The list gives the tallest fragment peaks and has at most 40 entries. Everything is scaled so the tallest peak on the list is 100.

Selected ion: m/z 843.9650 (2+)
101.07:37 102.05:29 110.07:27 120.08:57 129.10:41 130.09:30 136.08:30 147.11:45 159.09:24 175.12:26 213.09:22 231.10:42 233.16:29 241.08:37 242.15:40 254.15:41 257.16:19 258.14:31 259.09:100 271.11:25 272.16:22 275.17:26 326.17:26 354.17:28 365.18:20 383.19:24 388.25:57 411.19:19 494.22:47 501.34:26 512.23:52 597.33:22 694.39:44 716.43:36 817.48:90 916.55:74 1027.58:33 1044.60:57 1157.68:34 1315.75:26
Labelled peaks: y1+ +K = 147.11; y2+ +Q = 275.17; y3+ +L = 388.25; y4+ +I = 501.34; y6+ +SQ = 716.43; y7+ +T = 817.48; y8+ +V = 916.55; y9+ +Q = 1044.60; y10+ +L = 1157.68; y12+ +GT = 1315.75; b2+ +EE = 259.09; y1-H2O+ = 129.10; y1-NH3+ = 130.09; y2-H2O+ = 257.16; y2-NH3+ = 258.14; y9-NH3+ = 1027.58; b2-H2O+ = 241.08; b3-H2O+ = 354.17; b4-H2O+ = 411.19; b5-H2O+ = 512.23; a1+ = 102.05; a2+ = 231.10; int. LQ = 242.15; int. LGT-H2O = 254.15; int. LGT = 272.16; imm. Q = 101.07
Best match: EELGTLQVTSQILQK [0.99]
Mods: none
Chemical formula: C73H127N19O26
Mass error: -2.7 ppm
Matched intensity: 72%
Protein's organism: Homo sapiens
Neutral mass: 1685.915 Da
Residues the ladder does not order: G4-T5, S10-Q11

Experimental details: The sample under study is from Homo sapiens. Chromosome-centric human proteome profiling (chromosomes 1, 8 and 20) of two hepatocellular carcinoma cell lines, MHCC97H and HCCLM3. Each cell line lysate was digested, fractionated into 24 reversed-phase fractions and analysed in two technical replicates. For these spectra the fragmentation method was HCD.